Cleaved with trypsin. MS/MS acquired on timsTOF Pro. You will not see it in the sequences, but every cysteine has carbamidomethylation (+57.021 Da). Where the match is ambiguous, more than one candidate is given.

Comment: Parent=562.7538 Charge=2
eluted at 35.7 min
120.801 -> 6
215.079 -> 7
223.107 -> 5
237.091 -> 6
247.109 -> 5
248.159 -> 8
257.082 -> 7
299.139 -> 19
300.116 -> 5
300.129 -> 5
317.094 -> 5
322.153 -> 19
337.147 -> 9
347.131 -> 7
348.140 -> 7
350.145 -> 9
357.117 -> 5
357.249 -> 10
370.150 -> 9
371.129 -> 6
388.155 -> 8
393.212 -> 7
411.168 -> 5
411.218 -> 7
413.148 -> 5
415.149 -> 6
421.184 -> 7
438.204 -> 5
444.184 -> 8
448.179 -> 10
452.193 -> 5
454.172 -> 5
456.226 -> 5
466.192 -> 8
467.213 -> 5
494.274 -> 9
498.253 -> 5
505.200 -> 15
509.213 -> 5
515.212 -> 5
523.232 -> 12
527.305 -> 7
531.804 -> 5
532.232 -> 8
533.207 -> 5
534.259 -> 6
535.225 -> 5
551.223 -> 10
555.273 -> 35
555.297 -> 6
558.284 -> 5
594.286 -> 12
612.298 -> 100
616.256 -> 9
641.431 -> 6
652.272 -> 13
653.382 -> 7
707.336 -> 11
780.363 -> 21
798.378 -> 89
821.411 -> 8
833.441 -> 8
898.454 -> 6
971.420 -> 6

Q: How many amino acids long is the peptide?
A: A total of 9 residues.

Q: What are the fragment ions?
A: y2 at 248.159; a2 at 299.139; int(YW-CO) at 322.153; int(YW) at 350.145; y3-H2O at 393.212; y3 at 411.218; y4 at 498.253; y5 at 555.273; y6-H2O at 594.286; y6 at 612.298; y7-H2O at 780.363; y7 at 798.378

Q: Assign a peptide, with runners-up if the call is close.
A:
- YYWGGSYTK	firm

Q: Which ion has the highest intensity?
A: m/z 612.298 corresponds to y6, i.e. the last 6 residues (GGSYTK), charge 1+.

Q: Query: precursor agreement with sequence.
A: The m/z should be 562.7560 in theory, so the error is -3.9 ppm.

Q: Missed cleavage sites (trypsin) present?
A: No missed sites.